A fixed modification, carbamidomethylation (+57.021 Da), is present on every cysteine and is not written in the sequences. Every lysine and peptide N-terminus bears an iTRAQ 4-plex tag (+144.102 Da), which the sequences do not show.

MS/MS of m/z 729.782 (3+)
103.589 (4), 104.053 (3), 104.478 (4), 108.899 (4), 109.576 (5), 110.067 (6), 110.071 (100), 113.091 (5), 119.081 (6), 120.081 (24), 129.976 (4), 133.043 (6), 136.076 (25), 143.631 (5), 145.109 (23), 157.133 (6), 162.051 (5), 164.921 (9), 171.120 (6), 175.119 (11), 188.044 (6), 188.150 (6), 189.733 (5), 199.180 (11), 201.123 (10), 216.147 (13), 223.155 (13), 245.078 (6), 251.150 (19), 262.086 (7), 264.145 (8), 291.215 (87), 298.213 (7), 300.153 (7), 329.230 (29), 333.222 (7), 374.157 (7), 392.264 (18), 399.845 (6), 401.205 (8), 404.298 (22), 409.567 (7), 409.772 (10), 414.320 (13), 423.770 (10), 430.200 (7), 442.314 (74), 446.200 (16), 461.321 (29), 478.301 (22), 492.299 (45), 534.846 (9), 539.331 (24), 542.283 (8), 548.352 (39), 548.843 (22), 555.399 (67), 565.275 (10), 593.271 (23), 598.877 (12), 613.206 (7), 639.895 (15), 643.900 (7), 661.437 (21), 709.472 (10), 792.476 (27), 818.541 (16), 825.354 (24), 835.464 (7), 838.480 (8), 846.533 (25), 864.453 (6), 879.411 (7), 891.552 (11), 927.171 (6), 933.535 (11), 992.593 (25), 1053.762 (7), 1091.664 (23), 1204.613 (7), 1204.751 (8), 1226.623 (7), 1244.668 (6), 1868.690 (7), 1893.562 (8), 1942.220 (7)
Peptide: ALLLPGHHLVTVMLSGIK
Probability: 0.99
Calculated monoisotopic mass: 2186.3217 Da; Cleavages seen: 16 of 17; Source protein: Staphylococcal nuclease domain-containing protein 1 (Snd1, Q78PY7); Protein positions: 210-227; Species: Mus musculus; Measured neutral mass: 2186.324 Da
Peak identities: {"immonium M": 104.053, "immonium H": 110.071, "intact tag": 145.109, "a1": 188.150, "int. VT": 201.123, "b1": 216.147, "int. HL-CO": 223.155, "int. HL": 251.150, "y1": 291.215, "b2": 329.230, "y2": 404.298, "a3": 414.320, "b7 2+": 423.770, "b3": 442.314, "y3": 461.321, "b8 2+": 492.299, "int. PGHHL": 542.283, "y4": 548.352, "b9 2+": 548.843, "b4": 555.399, "b11-H2O 2+": 639.895, "y5": 661.437, "b6": 709.472, "y6": 792.476, "a7": 818.541, "b7": 846.533, "y7": 891.552, "y8": 992.593, "y9": 1091.664, "y10": 1204.751}

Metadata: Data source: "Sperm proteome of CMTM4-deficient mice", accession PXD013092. Species sampled: Mus musculus. Sample details: material: sperm; itraq mix: Cmtm4 knockout and wild type. The digesting enzyme was trypsin. The measurements were made on Q Exactive.